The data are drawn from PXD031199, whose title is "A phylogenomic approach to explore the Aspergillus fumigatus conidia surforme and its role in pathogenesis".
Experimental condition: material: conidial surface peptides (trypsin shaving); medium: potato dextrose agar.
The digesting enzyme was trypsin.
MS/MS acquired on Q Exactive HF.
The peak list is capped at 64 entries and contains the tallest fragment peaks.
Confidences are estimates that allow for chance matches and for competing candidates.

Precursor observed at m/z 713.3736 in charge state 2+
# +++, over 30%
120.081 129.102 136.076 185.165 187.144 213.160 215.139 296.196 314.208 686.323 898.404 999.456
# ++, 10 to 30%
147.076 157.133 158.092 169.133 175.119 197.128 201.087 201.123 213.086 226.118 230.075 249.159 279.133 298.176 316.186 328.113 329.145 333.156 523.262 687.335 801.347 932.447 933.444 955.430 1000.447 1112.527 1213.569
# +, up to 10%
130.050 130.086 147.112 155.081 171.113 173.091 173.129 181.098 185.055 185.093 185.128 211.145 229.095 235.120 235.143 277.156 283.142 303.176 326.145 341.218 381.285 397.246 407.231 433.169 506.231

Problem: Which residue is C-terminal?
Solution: R, that is, arginine.

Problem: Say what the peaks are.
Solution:
ion	m/z
y1	175.119
y3	303.176
y5	523.262
y6	686.323
y7	801.347
y8	898.404
y9	999.456
y10	1112.527
y11	1213.569
b2	213.160
b3	314.208
y1-NH3	158.092
y5-NH3	506.231
b3-H2O	296.196
a2	185.165
int PD-CO	185.093
int LT-CO	187.144
int LT-H2O	197.128
int PD	213.086
int LT	215.139
int TIT-H2O	298.176
int TIT	316.186
int PDYG	433.169
immonium Y	136.076

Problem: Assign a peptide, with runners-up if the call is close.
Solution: VLTITPDYGYGAR
Estimated probability: 99%

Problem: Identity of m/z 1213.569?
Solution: The identity of the m/z 1213.569 peak is y11: the last 11 residues (TITPDYGYGAR), charge 1+.